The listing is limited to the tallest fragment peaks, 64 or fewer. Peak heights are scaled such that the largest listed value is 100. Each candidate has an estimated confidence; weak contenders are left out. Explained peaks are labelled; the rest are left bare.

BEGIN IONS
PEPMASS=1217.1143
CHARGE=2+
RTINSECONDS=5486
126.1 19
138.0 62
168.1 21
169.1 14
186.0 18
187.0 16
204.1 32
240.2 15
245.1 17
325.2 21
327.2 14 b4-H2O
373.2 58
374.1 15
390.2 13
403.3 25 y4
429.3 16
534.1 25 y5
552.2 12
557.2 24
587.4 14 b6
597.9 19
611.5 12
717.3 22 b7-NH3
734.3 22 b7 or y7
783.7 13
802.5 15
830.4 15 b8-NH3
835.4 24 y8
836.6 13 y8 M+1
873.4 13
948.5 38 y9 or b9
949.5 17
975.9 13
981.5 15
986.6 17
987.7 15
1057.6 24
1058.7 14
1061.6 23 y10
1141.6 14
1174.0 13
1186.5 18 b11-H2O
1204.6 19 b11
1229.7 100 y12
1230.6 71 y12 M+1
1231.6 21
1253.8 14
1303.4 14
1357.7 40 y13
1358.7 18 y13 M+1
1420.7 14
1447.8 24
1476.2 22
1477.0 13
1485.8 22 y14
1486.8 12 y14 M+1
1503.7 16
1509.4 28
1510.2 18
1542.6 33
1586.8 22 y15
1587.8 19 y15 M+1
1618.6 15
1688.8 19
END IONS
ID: GTGENQFLTQQPAIITSIMGNGR
Assignment confidence: 0.99
Formula: C103H169N31O35S | Calculated monoisotopic mass: 2432.2118 Da | Intensity explained: 41% | Source protein: Teneurin-2 (Tenm2, Q9WTS5) | Position in protein: 1187-1209 | Observed mass: 2432.214 Da

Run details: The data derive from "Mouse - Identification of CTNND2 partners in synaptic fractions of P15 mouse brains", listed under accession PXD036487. Sample source (organism): Mus musculus. Recorded for this sample: strain: Swiss; material: brain synaptic membrane fraction; time: postnatal day 15. Enzymatic digestion was performed using trypsin. Note that the data were acquired on Orbitrap Fusion with HCD fragmentation. Low-resolution MS/MS; allow 0.5 m/z on fragment masses.